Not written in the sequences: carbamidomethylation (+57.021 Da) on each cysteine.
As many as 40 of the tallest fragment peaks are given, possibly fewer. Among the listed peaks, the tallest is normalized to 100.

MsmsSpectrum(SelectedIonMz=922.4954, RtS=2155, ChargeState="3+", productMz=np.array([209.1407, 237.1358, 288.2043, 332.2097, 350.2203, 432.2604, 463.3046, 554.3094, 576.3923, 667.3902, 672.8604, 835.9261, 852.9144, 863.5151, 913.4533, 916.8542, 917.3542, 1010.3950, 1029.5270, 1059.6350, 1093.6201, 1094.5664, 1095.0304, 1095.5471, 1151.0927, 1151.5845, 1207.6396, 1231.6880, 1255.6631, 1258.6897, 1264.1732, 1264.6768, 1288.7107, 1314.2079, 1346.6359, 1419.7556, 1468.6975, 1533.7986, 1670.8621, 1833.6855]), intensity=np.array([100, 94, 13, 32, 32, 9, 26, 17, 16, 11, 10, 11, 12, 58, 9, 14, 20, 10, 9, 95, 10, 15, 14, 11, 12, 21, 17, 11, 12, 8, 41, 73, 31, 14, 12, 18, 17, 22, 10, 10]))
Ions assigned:
288.2043 → y2
554.3094 → y4
667.3902 → y5
863.5151 → y7
432.2604 → y7²⁺
1059.6350 → y9
1231.6880 → y11
1288.7107 → y12
1419.7556 → y13
1533.7986 → y14
1670.8621 → y15
835.9261 → y15²⁺
1151.0927 → y21²⁺
1207.6396 → y22²⁺
1264.1732 → y23²⁺
237.1358 → b2
350.2203 → b3
463.3046 → b4
576.3923 → b5
1093.6201 → b10
672.8604 → b12²⁺
852.9144 → b16²⁺
1255.6631 → y23-NH3²⁺
332.2097 → b3-H2O
209.1407 → a2
1151.5845 → y21²⁺ 13C
1264.6768 → y23²⁺ 13C
Leading candidate: HVILLMTDGLHNMGGDPVPVIHEIR with an M+2 precursor (99%)
Mods: none
Chemical formula: C122H199N35O34S2
Theoretical neutral mass: 2762.4360 Da
Species: Equus caballus
Residues the ladder does not order: H1-V2, M6-L10, G15-D16, P17-V18, P19-V20, H22-E23, I24-R25

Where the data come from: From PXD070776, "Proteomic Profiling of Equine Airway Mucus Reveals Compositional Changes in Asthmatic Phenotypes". The specimen is from Equus caballus. Sample details: material: airway mucus from bronchoalveolar lavage fluid; extract: Alcian Blue precipitated mucus pellet, FASP tryptic digest. Protein cleavage by trypsin. Instrument = Q Exactive HF; fragmentation = HCD.